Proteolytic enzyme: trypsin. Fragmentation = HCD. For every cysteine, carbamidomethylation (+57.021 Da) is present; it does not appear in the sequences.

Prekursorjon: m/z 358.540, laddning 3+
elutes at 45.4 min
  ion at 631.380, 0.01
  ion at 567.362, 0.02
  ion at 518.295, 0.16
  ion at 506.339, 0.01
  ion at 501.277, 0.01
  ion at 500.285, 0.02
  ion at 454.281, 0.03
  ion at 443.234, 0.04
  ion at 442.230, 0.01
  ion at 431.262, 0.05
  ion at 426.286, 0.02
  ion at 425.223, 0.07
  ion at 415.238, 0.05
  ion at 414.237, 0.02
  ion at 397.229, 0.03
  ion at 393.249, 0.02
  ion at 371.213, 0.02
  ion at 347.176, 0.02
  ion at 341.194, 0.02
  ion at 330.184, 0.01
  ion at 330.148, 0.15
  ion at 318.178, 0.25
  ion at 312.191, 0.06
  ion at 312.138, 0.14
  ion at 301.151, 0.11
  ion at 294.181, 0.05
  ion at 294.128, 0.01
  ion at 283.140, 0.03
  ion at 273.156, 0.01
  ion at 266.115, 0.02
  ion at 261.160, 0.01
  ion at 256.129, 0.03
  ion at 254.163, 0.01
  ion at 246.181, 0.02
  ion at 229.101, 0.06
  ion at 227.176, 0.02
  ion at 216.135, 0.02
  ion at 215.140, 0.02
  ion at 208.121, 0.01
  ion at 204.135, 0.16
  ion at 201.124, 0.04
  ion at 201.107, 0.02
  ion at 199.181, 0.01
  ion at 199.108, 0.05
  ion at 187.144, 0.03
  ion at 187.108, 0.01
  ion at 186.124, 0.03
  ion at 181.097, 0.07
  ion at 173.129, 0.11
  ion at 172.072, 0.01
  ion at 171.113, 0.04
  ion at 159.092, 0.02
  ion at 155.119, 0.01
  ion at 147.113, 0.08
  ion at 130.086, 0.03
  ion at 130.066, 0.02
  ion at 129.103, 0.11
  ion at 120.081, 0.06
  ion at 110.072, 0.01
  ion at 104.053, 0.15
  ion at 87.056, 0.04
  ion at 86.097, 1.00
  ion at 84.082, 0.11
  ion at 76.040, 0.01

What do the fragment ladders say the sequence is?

Taking the precursor at m/z 358.540 with its charge of 3+, we get a neutral mass of 1072.598 Da.

y series from the C-terminal end, starting value H2O + H+ (19.018):
y1 147.113: +128.095 = K
y2 204.135: +57.022 = G
y3 318.178: +114.043 = N
y4 431.262: +113.084 = L/I
y5 518.295: +87.033 = S
y6 631.380: +113.085 = L/I
Subtracting the last y ion from MH+: 442.23 = residues left unassigned

From the N-terminus, the b series, with one proton (1.007) as its origin:
b2 229.101: +228.094 = a gap consistent with D + L/I, or E + V, or M + P, or N + N
b3 330.148: +101.047 = T
b4 443.234: +113.086 = L/I

What the steps support is (228.094 Da)TLLSLNGK; they leave the rest open. Read L as L or I.

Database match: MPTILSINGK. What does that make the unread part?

MP accounts for the 228.094 gap (calc. 228.093).
Total: 1072.595 Da calculated, 1072.598 Da from the precursor.

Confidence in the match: 0.99
What each peak is: 147.113 is y1, 204.135 is y2, 318.178 is y3, 431.262 is y4, 216.135 is y4^2+, 518.295 is y5, 631.380 is y6, 229.101 is b2, 330.148 is b3, 443.234 is b4, 129.103 is y1-H2O, 130.086 is y1-NH3, 186.124 is y2-H2O, 187.108 is y2-NH3, 301.151 is y3-NH3, 414.237 is y4-NH3, 500.285 is y5-H2O, 312.138 is b3-H2O, 425.223 is b4-H2O, 201.107 is a2, 415.238 is a4, 171.113 is PT-CO internal, 172.072 is NG internal, 173.129 is LS-CO internal, 181.097 is PT-H2O internal, 187.144 is TI-CO internal, 199.108 is PT internal, 199.181 is IL-CO internal, 201.124 is LS internal, 215.140 is TI internal, 227.176 is IL internal, 294.181 is PTI-H2O internal, 312.191 is PTI internal, 84.082 is Imm-K-NH3, 86.097 is Imm-L/I, 87.056 is Imm-N, 104.053 is Imm-M